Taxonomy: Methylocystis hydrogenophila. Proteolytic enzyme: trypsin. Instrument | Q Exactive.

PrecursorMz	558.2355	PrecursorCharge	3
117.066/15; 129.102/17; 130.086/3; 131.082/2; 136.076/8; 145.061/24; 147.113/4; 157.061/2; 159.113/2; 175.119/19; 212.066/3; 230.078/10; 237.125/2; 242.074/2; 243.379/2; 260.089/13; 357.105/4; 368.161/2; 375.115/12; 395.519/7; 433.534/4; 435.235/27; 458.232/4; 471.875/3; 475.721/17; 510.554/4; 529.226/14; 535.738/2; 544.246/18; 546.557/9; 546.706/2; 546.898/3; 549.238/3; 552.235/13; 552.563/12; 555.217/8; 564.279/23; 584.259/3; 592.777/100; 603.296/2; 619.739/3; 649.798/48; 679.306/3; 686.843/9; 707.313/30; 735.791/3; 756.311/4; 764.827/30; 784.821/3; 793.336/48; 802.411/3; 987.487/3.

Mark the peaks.
175.12 is y1 +R; 435.24 is y3 +PY; 564.28 is y4 +E; 679.31 is y5 +D; 475.72 is y7++ +RD; 544.25 is y8++ +H; 592.78 is y9++ +P; 649.80 is y10++ +N; 707.31 is y11++ +D; 471.88 is y11+++; 764.83 is y12++ +D; 793.34 is y13++ +G; 529.23 is y13+++; 145.06 is b2 +SG; 260.09 is b3 +D; 375.12 is b4 +D; 555.22 is b10++; 619.74 is b11++ +E; 535.74 is y8-NH3++; 584.26 is y9-NH3++; 756.31 is y12-NH3++; 784.82 is y13-NH3++; 242.07 is b3-H2O; 357.11 is b4-H2O; 546.71 is b10-NH3++; 117.07 is a2; 552.24 is precursor-H2O+++; 552.56 is precursor-NH3+++; 230.08 is int. DN; 136.08 is Imm-Y

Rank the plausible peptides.
SGDDNPHRDDEPYR
Conf.: 99%